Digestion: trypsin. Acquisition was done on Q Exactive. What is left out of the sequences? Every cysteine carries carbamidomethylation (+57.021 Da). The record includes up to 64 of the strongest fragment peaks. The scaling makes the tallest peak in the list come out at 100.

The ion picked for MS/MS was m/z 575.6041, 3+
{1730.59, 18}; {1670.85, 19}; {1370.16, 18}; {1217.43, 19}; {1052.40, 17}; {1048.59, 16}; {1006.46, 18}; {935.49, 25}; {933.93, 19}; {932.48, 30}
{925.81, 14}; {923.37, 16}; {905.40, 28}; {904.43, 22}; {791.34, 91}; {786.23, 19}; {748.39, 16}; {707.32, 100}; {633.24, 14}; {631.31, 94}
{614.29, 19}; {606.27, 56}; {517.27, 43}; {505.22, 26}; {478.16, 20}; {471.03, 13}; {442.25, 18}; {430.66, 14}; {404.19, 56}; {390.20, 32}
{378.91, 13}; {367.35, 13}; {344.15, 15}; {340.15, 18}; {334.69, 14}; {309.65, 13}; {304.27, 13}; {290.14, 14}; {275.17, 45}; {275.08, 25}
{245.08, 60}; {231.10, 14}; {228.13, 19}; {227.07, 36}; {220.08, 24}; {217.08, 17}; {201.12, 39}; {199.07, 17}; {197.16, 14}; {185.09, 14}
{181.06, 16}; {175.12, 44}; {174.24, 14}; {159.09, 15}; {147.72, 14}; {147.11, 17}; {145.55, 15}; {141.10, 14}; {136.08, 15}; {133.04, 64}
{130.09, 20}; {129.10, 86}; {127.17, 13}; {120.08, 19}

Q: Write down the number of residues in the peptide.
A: Peptide length = 16 residues.

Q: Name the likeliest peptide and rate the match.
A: CSETKLDAITTDDAGK
How sure: 99%

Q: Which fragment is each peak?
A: 707.32 (y7); 129.10 (y1-H2O); 133.04 (a1); 606.27 (y6); 275.17 (y3); 390.20 (y4); 905.40 (b8); 505.22 (y5); 220.08 (a2); 478.16 (b4); 130.09 (y1-NH3); 1006.46 (y10); 147.11 (y1)
Probable co-eluting peptide: EDLCNLNDR [z=2] - 175.12 (y1); 245.08 (b2); 290.14 (y2); 404.19 (y3); 517.27 (y4); 631.31 (y5); 791.34 (y6); 904.43 (y7)